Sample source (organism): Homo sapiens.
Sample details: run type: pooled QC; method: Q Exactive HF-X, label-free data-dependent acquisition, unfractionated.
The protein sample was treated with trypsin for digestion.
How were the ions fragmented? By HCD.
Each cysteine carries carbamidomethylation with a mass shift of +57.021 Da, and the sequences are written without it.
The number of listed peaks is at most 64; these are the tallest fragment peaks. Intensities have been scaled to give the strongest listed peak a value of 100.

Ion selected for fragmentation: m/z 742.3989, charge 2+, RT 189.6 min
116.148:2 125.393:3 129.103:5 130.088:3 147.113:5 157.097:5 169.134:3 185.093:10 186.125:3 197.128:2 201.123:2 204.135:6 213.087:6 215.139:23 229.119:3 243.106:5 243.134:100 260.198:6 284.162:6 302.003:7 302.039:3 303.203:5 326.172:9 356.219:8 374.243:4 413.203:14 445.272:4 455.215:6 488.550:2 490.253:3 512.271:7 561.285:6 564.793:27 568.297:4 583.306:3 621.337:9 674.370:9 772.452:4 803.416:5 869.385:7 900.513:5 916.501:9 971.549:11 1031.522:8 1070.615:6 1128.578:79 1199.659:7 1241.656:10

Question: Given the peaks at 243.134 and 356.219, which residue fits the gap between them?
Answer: A difference of 113.085 is observed; it matches leucine or isoleucine (L/I), residue mass 113.084.

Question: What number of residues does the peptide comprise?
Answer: Number of residues: 13.

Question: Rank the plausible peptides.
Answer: {"IEIPDLELADDLK": "99%"}

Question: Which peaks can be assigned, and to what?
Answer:
129.10 → y_1-H2O
130.09 → y_1-NH3
147.11 → y_1
201.12 → internal-DL-CO
213.09 → internal-PD
215.14 → a_2
229.12 → internal-DL
243.13 → b_2
260.20 → y_2
326.17 → internal-IPD
356.22 → b_3
455.22 → internal-EIPD
490.25 → y_4
561.29 → y_5
564.79 → y_10 2+
568.30 → b_5
621.34 → y_11 2+
674.37 → y_6
803.42 → y_7
916.50 → y_8
1031.52 → y_9
1128.58 → y_10
1241.66 → y_11
Looks chimeric with: SPVEVAQDVLAAVGK (2+), giving b_2 185.09, y_2 204.14, b_3 284.16, y_3 303.20, y_4 374.24, b_4 413.20, b_5 512.27, b_6 583.31, y_8 772.45, y_9 900.51, y_10 971.55, y_11 1070.62, y_12 1199.66